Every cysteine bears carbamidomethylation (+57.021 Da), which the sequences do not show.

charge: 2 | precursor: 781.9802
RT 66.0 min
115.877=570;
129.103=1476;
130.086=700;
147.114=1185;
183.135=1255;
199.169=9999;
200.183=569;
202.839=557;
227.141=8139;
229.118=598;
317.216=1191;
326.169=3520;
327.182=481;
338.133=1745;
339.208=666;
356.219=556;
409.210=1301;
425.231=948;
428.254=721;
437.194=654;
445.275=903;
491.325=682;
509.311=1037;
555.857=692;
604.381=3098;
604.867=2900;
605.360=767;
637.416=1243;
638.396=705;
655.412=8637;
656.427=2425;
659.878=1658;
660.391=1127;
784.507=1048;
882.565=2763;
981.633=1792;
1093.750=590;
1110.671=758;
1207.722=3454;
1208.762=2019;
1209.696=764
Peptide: LIEPEVVKPIQGLK (0.99)
Modifications: none
Elemental formula: C73H127N17O20
Explained intensity: 48%
Bonds covered: 8 of 13
Protein: UPF0371 protein SPD_0310 (SPD_0310, Q04MC1)
Residues: 401-414
Residues the ladder does not order: L1-E3, V7-K8, P9-I10, G12-L13
Peak assignments:
- y1, 147.114
- y3, 317.216
- y4, 445.275
- y6, 655.412
- y8, 882.565
- y9, 981.633
- y9^2, 491.325
- y10, 1110.671
- y10^2, 555.857
- y11, 1207.722
- y11^2, 604.381
- b3, 356.219
- y1-18, 129.103
- y1-17, 130.086
- y4-17, 428.254
- y6-17, 638.396
- y12-18^2, 659.878
- y12-17^2, 660.391
- int EV, 229.118
- int PEV, 326.169

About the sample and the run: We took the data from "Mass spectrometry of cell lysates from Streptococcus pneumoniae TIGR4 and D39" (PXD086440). The study's record names Streptococcus pneumoniae TIGR4 and Streptococcus pneumoniae D39. Recorded for this sample: strain: D39; genotype: wild type; material: cell lysate; extract: size-exclusion fractions 4-5, >10 kDa, SDS-PAGE band. The digest was prepared with trypsin. Instrument | Q Exactive HF.